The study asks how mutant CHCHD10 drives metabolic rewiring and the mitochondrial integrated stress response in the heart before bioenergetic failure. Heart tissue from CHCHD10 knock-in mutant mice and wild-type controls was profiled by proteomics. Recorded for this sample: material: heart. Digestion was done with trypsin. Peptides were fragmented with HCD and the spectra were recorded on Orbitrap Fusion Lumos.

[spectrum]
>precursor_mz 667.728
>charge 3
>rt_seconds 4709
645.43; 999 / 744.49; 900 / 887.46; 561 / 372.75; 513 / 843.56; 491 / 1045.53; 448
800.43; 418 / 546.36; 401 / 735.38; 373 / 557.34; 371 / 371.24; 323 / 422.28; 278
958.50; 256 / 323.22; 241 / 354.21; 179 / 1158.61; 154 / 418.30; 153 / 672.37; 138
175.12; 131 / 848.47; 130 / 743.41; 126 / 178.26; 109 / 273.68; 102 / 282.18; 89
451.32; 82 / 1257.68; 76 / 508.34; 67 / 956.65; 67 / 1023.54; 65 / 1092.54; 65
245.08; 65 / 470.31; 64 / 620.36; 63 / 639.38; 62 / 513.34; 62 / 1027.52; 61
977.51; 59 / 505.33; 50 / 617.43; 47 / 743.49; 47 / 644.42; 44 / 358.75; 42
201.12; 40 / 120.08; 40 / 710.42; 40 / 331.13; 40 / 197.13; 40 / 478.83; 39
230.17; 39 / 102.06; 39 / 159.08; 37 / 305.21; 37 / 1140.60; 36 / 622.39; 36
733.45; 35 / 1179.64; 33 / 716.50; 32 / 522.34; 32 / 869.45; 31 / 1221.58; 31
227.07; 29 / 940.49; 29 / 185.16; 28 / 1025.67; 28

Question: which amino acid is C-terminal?
Residue: arginine (R).

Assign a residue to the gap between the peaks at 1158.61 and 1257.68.
Between the peaks lies a gap of 99.07, matching valine (V), for which the residue mass is 99.07.

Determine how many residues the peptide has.
Peptide length = 17 residues.

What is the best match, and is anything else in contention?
{"[TMTpro]-IQVVVLSASGAN[Deamidated]SVPVR": "high, 99%"}

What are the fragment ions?
159.08 = int(SA) | 175.12 = y1 | 197.13 = int(VP) | 201.12 = int(LS) | 305.21 = whole tag | 331.13 = int(SGAN[Deamidated]) | 354.21 = y3-17 | 371.24 = y3 | 418.30 = b1 | 470.31 = y4 | 546.36 = b2 | 557.34 = y5 | 617.43 = a3 | 645.43 = b3 | 672.37 = y6 | 716.50 = a4 | 743.41 = y7 | 744.49 = b4 | 800.43 = y8 | 843.56 = b5 | 869.45 = y9-18 | 887.46 = y9 | 940.49 = y10-18 | 956.65 = b6 | 958.50 = y10 | 1025.67 = b7-18 | 1027.52 = y11-18 | 1045.53 = y11 | 1140.60 = y12-18 | 1158.61 = y12 | 1257.68 = y13

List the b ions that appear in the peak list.
b1, b2, b3, b4, b5 and b6.

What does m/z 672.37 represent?
m/z: 672.37 | Ion: y6 | Description: the last 6 residues (NSVPVR), charge 1+

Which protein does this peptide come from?
Basement membrane-specific heparan sulfate proteoglycan core protein (Hspg2, E9PZ16), residues 2037 to 2053.

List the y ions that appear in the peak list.
y1, y3, y4, y5, y6, y7, y8, y9, y10, y11, y12 and y13.